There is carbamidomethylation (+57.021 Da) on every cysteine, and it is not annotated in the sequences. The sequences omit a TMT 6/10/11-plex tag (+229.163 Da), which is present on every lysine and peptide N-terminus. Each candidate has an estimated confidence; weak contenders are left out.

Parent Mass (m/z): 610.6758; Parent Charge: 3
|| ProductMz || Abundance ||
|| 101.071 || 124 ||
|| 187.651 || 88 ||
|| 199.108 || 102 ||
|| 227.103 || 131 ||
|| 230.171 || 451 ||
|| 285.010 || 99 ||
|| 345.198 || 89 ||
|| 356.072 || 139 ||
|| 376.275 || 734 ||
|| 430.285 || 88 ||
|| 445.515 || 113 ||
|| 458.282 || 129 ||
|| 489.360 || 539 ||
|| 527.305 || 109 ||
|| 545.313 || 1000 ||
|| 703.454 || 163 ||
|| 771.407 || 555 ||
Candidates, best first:
  DLSPEQLDDVLK, very strong
Modifications: only the fixed ones | Monoisotopic mass: 1829.0188 Da | Precursor error: -7.2 ppm | Matched intensity: 91% | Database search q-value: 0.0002 | Measured neutral mass: 1829.006 Da
Peak labels: {"101.071": "imm(Q)", "199.108": "PE-CO internal", "227.103": "PE internal", "230.171": "intact tag", "345.198": "b1", "376.275": "y1", "430.285": "a2", "458.282": "b2", "489.360": "y2", "527.305": "b3-H2O", "545.313": "b3", "703.454": "y4", "771.407": "b5"}

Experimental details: Taxonomy: Danio rerio. Sample conditions: material: testis; time: 21 days exposure. Proteolytic enzyme: trypsin. Recorded on Q Exactive.